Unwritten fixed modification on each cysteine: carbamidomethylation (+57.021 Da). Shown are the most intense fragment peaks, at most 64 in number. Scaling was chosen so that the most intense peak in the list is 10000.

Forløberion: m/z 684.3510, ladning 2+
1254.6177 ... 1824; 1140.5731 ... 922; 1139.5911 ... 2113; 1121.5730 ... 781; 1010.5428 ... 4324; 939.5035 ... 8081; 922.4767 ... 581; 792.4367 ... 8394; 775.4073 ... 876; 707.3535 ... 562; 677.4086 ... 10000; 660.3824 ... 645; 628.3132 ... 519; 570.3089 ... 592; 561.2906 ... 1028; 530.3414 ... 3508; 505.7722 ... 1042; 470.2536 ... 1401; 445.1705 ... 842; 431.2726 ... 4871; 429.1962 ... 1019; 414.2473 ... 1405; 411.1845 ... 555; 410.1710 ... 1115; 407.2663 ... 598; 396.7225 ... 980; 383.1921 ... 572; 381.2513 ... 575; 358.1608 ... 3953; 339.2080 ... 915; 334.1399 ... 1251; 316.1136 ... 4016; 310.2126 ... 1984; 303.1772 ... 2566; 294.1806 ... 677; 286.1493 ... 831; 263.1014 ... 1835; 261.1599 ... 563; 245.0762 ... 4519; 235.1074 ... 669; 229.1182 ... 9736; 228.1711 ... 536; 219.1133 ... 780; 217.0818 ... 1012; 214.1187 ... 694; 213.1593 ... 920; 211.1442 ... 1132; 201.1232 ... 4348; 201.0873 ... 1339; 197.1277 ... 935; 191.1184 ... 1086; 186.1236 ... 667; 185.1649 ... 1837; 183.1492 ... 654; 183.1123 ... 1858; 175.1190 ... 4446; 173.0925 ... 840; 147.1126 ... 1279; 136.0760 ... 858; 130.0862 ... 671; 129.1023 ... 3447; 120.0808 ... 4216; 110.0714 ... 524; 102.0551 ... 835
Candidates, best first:
  LDEAFDFVKQR [99%]
Modified residues: none | Matched intensity: 81% | Backbone bonds with an ion: 10 of 10 | Measured neutral mass: 1366.687 Da | Order taken from the database: none
Explained peaks: 102.0551 (Imm-E), 120.0808 (Imm-F), 173.0925 (internal-EA-CO), 175.1190 (y1), 191.1184 (internal-AF-CO), 201.0873 (internal-EA), 201.1232 (a2), 217.0818 (internal-DE-CO), 219.1133 (internal-AF), 228.1711 (internal-VK), 229.1182 (b2), 235.1074 (internal-FD-CO), 245.0762 (internal-DE), 263.1014 (internal-FD), 286.1493 (y2-NH3), 303.1772 (y2), 316.1136 (internal-DEA), 334.1399 (internal-AFD), 339.2080 (y5++), 358.1608 (b3), 396.7225 (y6++), 410.1710 (internal-FDF), 411.1845 (b4-H2O), 414.2473 (y3-NH3), 429.1962 (b4), 431.2726 (y3), 470.2536 (y7++), 505.7722 (y8++), 530.3414 (y4), 561.2906 (y9-H2O++), 660.3824 (y5-NH3), 677.4086 (y5), 775.4073 (y6-NH3), 792.4367 (y6), 922.4767 (y7-NH3), 939.5035 (y7), 1010.5428 (y8), 1121.5730 (y9-H2O), 1139.5911 (y9), 1254.6177 (y10)

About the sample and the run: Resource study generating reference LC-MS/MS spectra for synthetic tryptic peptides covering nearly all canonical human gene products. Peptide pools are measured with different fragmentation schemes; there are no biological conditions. Which fragmentation method? HCD. Sample: chemically synthesised peptides.